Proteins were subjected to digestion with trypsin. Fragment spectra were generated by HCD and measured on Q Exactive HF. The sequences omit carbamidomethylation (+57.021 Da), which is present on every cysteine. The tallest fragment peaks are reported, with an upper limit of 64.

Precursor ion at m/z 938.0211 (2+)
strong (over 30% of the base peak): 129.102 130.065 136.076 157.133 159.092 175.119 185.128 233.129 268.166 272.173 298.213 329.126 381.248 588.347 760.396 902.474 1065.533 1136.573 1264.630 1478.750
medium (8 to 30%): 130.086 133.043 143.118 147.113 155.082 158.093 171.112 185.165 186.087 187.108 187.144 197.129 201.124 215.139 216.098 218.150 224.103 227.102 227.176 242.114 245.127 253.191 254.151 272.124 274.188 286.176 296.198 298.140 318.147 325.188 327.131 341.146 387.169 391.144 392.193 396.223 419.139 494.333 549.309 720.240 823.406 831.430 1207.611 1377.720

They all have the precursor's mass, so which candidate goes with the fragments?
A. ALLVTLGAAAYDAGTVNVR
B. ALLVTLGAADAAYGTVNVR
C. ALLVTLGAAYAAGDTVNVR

Final answer: C, ALLVTLGAAYAAGDTVNVR. b and y ion matches: 12 for A, 11 for B and 14 for C.

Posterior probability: 99%
Interpreted peaks:
175.119: y1
1264.630: y13
185.128: b2
298.213: b3
588.347: y5
1065.533: y10
1136.573: y11
1478.750: y15
136.076: imm(Y)
157.133: a2
902.474: y9
760.396: y7
201.124: internal VT
831.430: y8
1377.720: y14
143.118: internal LG-28
1207.611: y12
197.129: internal TL-18
158.093: y1-17
215.139: internal TL
171.112: internal LG
227.176: internal LL
274.188: y2
187.144: internal TL-28